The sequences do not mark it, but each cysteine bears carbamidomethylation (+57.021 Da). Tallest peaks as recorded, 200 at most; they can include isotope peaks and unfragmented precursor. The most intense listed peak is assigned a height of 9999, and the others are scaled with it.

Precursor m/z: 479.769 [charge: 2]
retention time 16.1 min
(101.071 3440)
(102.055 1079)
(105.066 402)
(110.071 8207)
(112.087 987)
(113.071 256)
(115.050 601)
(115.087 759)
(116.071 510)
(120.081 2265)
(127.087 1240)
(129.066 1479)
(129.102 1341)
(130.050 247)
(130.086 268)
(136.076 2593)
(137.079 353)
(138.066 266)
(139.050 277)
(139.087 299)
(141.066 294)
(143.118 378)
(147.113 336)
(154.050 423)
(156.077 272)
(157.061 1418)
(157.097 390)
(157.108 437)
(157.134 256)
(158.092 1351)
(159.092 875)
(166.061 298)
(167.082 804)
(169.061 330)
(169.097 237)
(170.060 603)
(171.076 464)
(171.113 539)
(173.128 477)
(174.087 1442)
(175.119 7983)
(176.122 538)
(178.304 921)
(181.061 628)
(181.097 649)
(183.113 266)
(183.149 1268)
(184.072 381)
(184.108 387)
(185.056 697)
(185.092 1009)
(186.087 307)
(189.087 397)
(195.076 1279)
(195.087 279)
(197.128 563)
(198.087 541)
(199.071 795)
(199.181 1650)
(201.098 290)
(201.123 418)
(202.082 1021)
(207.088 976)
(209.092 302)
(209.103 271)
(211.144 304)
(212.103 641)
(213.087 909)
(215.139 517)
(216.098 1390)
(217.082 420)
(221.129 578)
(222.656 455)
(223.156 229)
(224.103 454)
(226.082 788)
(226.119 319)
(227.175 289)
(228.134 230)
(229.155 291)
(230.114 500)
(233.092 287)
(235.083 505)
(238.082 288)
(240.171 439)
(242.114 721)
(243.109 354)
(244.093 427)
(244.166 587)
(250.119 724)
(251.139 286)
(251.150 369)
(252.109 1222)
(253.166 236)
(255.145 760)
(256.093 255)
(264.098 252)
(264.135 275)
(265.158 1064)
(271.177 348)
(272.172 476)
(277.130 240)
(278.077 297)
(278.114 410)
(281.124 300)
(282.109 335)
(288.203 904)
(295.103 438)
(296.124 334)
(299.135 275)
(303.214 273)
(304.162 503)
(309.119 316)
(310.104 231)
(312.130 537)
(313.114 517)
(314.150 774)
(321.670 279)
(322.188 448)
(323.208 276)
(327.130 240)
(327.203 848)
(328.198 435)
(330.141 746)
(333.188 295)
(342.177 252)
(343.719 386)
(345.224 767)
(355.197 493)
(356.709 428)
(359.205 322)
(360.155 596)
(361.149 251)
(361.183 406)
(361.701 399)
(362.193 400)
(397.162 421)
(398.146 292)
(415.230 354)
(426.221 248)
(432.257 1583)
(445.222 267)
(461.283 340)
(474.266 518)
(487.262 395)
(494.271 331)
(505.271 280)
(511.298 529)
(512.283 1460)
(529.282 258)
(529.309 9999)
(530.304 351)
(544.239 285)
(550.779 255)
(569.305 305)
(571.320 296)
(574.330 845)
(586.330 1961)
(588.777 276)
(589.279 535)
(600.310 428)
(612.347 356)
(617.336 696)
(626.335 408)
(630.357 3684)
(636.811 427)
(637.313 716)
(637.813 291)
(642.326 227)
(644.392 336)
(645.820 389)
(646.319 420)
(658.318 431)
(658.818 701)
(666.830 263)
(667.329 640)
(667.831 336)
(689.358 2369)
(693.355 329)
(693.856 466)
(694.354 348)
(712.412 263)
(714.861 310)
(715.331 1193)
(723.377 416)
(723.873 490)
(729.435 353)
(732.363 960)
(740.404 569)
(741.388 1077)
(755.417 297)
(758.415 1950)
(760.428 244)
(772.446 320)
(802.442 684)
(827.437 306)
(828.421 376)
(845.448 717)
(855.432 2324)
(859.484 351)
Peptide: LLDSK[+43.0058]SPR (confidence 30%) or [+43.0058]-LLDSKSPR (confidence 10%)
Matched peaks, assuming the first: 112.09 R-NH3 immonium; 157.11 y1-H2O; 158.09 y1-NH3; 175.12 y1; 176.12 y1 isotope; 199.18 a2; 227.18 b2; 255.15 y2-NH3; 272.17 y2; 342.18 y3-NH3; 359.21 y3; 530.30 y4; 600.31 y5-NH3; 617.34 y5; 715.33 y6-NH3; 732.36 y6; 827.44 y7-H2O; 828.42 y7-NH3; 845.45 y7

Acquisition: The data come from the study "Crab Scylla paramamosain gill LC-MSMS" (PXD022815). Biological source: Scylla paramamosain. Peptides were generated by digestion with trypsin. The mass spectrometer used was Orbitrap Fusion Lumos, with HCD as the fragmentation method.